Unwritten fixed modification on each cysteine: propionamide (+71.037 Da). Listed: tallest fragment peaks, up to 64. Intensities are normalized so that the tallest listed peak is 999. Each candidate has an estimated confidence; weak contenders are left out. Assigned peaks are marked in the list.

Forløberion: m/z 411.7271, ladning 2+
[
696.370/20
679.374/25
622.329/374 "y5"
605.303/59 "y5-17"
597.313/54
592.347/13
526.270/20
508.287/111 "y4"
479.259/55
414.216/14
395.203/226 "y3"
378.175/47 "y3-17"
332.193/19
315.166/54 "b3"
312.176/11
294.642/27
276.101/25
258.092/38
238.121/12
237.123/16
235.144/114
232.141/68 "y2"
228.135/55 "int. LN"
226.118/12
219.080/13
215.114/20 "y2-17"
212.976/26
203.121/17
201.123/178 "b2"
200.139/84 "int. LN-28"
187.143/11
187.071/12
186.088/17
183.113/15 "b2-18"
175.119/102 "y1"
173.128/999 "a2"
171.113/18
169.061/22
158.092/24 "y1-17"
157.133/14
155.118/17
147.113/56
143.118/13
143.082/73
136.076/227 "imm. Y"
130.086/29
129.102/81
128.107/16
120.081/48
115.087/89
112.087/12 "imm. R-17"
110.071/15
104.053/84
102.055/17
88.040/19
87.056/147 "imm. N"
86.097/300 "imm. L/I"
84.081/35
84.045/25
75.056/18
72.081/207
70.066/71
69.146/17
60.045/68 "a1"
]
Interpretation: SLNIYGR (confidence 99%)
Modifications: none; Formula: C36H59N11O11; Precursor error: +0.1 ppm; Intensity explained: 67%; Bond coverage: 5 of 6; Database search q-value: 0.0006; Protein: Unconventional myosin-Id (MYO1D, Q17R14); Location: 54-60; Species: Bos taurus; Order not fixed by the main ion series: S1-L2

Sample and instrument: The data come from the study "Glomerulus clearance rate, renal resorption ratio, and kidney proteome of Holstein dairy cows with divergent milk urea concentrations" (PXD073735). The sample was taken from Bos taurus. Digestion enzyme: trypsin. Instrument of acquisition: Q Exactive HF.